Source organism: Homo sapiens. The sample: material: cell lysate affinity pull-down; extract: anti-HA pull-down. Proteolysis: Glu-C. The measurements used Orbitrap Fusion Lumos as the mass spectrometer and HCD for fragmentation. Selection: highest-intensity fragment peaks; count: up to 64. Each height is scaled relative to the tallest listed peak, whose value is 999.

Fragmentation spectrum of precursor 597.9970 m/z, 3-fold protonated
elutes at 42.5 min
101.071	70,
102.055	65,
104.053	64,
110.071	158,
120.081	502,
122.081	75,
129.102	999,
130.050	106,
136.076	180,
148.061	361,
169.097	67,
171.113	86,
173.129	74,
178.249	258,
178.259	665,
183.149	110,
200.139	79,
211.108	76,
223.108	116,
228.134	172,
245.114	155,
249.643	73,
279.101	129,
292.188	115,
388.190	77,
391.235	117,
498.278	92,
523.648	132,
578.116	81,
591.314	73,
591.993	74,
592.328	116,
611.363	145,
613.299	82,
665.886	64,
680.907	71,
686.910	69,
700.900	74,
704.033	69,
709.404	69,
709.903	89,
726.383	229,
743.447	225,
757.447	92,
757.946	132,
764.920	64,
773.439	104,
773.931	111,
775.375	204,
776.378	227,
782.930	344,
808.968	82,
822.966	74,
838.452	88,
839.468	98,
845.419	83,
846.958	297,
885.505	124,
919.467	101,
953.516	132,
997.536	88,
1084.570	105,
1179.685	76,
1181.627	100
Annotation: no ion series assigned
ID: not identified
Neutral mass: 1790.969 Da